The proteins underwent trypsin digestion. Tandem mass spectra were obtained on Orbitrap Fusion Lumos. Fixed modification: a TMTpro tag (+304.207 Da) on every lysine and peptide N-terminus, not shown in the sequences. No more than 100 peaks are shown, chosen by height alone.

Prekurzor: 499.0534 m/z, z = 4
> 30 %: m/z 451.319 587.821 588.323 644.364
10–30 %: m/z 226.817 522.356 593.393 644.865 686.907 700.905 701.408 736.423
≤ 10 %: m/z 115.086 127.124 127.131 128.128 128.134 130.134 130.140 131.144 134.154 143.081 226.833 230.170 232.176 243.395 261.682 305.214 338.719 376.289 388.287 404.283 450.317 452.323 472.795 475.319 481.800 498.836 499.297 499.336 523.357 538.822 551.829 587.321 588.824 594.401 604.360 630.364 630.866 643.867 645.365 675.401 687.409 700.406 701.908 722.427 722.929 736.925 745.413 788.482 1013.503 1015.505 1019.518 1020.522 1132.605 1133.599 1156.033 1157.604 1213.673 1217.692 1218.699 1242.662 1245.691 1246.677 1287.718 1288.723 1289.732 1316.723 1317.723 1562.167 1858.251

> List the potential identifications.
{"VAEALRDDLLAAK": "confident"}

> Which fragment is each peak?
587.82 b(8)^2 | 644.36 b(9)^2 | 451.32 y(1) | 588.32 b(8)^2+i | 700.91 b(10)^2 | 522.36 y(2) | 644.87 b(9)^2+i | 686.91 y(10)-17^2 | 701.41 b(10)^2+i | 593.39 y(3) | 736.42 b(11)^2 | 127.13 reporter ion | 128.13 reporter ion | 131.14 reporter ion | 134.15 reporter ion | 127.12 reporter ion | 128.13 reporter ion | 130.13 reporter ion | 736.93 b(11)^2+i | 261.68 y(2)^2 | 452.32 y(1)+i | 523.36 y(2)+i | 588.82 b(8)^2+2i | 404.28 b(1) | 604.36 b(3) | 687.41 y(10)-17^2+i | 645.37 b(9)^2+2i | 475.32 b(2) | 305.21 cleaved tag | 115.09 internal-AA-28 | 143.08 internal-AA | 472.80 b(6)^2 | 594.40 y(3)+i | 701.91 b(10)^2+2i | 130.14 reporter ion | 788.48 b(5) | 675.40 b(4) | 1288.72 b(9)+i | 1289.73 b(9)+2i | 1157.60 b(8)-17 | 1287.72 b(9) | 376.29 a(1)